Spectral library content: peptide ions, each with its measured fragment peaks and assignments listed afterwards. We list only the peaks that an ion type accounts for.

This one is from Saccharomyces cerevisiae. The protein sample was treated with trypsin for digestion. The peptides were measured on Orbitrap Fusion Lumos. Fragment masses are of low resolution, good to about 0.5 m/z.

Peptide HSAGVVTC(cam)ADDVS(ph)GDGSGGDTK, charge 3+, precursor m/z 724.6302
* 147.12 | 24 = y1
* 225.10 | 37 = b2
* 248.21 | 65 = y2
* 420.18 | 19 = y4
* 434.15 | 15 = b5-H2O
* 452.20 | 95 = b5
* 453.18 | 26 = b5 13C
* 477.15 | 37 = y5
* 481.47 | 20 = y11-H3PO4(2+)
* 533.23 | 28 = b6-H2O
* 551.28 | 100 = b6
* 552.20 | 31 = b6 13C
* 564.24 | 23 = y6
* 621.27 | 69 = y7
* 622.25 | 26 = y7 13C
* 634.29 | 46 = b7-H2O
* 635.25 | 22 = b7-H2O 13C
* 652.25 | 35 = b7
* 736.28 | 18 = y8
* 793.34 | 35 = y9
* 812.36 | 15 = b8
* 862.39 | 74 = y10-H3PO4
* 863.41 | 27 = y10-H3PO4 13C
* 960.42 | 20 = y10
* 1076.50 | 23 = y12-H3PO4
* 1113.47 | 46 = b11
* 1114.52 | 23 = b11 13C
Assignment confidence: confident

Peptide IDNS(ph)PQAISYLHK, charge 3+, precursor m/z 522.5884
* 129.07 | 23 = y1-H2O
* 136.14 | 31 = imm Y
* 147.09 | 31 = y1
* 229.16 | 33 = b2
* 266.19 | 35 = y2-H2O
* 284.13 | 92 = y2
* 381.00 | 29 = y6(2+)
* 397.18 | 35 = y3
* 480.44 | 35 = y8(2+)
* 504.06 | 46 = b9(2+)
* 528.74 | 23 = y9(2+)
* 647.24 | 100 = y5
* 648.35 | 38 = y5 13C
* 678.01 | 27 = y12-H3PO4(2+)
* 760.43 | 48 = y6
* 831.36 | 37 = y7
Assignment confidence: confident

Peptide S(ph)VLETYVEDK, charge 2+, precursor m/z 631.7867
* 129.05 | 21 = y1-H2O
* 136.07 | 69 = imm Y
* 147.12 | 27 = y1
* 169.06 | 45 = b2-H3PO4
* 239.07 | 27 = a2
* 262.17 | 41 = y2
* 267.05 | 26 = b2
* 282.17 | 100 = b3-H3PO4
* 373.18 | 41 = y3-H2O
* 380.21 | 14 = b3
* 391.18 | 50 = y3
* 411.17 | 22 = b4-H3PO4
* 490.14 | 50 = y4
* 653.29 | 30 = y5
* 754.38 | 71 = y6
* 755.41 | 27 = y6 13C
* 883.43 | 60 = y7
* 884.40 | 32 = y7 13C
* 996.43 | 53 = y8
* 997.46 | 29 = y8 13C
Assignment confidence: confident